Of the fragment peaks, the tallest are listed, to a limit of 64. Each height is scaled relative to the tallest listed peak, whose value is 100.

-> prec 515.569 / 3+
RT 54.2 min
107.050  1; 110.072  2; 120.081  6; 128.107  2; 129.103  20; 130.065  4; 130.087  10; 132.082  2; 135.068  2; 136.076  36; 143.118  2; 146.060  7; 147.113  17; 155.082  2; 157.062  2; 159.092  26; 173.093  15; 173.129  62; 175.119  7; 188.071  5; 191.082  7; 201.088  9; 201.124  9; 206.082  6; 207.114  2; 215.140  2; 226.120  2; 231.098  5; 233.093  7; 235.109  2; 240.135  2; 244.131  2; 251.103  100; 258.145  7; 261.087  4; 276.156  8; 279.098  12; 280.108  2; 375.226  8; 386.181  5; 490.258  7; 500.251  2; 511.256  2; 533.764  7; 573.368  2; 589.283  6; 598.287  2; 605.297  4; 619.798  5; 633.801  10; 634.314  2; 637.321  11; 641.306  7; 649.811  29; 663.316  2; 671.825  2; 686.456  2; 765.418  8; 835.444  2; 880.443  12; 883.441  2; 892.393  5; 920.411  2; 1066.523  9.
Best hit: DYAEWDKFDVEK
Estimated probability: 0.99
PTMs: none; Calculated mass: 1543.6831 Da; Intensity explained: 62%; Source protein: Sperm-associated antigen 1 (SPAG1, Q07617); Position in protein: 157-168; Measured neutral mass: 1543.685 Da
Peak identities: immonium F at 120.081; y1-H2O at 129.103; y1-NH3 at 130.087; immonium Y at 136.076; y1 at 147.113; immonium W at 159.092; int AE-CO at 173.093; int AE at 201.088; int YA-CO at 207.114; int YA at 235.109; int DK at 244.131; a2 at 251.103; y2-H2O at 258.145; b2-H2O at 261.087; y2 at 276.156; b2 at 279.098; y3 at 375.226; y4 at 490.258; y8²⁺ at 533.764; y9-H2O²⁺ at 589.283; y9²⁺ at 598.287; y10²⁺ at 633.801; y5 at 637.321; y6 at 765.418; y7 at 880.443; y8 at 1066.523

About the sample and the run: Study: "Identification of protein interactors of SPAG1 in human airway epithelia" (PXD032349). The sample is from Homo sapiens. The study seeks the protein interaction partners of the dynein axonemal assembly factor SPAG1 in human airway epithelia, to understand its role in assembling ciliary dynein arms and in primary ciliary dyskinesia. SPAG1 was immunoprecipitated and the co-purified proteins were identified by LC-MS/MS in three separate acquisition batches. The digesting enzyme was trypsin. Fragmentation: HCD; instrument: Q Exactive HF.